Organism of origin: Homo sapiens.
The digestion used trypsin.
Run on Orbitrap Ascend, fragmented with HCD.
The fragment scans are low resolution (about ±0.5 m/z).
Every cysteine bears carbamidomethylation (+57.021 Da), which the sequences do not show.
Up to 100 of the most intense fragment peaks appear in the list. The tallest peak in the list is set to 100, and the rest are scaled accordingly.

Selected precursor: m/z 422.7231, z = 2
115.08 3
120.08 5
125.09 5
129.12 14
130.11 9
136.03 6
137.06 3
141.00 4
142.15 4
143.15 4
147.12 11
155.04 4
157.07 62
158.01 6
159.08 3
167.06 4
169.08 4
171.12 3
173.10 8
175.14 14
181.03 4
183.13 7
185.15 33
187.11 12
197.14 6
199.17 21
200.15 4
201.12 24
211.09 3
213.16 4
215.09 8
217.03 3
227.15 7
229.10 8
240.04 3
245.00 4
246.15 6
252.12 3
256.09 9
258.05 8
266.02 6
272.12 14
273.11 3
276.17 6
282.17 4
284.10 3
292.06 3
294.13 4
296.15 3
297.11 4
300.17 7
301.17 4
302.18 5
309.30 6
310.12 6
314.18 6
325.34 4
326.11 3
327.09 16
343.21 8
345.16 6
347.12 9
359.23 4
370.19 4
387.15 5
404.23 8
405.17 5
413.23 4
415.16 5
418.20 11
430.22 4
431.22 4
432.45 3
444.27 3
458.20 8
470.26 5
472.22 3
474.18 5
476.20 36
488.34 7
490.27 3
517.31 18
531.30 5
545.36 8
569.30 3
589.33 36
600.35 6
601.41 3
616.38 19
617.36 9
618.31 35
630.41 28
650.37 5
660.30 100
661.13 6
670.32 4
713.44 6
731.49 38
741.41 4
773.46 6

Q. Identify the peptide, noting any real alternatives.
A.
* ALAIMCR[Label:13C(6)15N(4)]: 0.90

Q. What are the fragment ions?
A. 345.16 = y2 | 476.20 = y3 | 589.33 = y4 | 660.30 = y5 | 773.46 = y6 | 256.09 = b3 | 327.09 = y2-H2O | 458.20 = y3-H2O | 157.07 = a2 | 185.15 = y1 or b2 | 661.13 = y5 M+1

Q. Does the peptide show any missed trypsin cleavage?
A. No, none.

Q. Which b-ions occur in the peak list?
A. b3.

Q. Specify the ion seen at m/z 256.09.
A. The ion b3 accounts for m/z 256.09: the first 3 residues (ALA), charge 1+.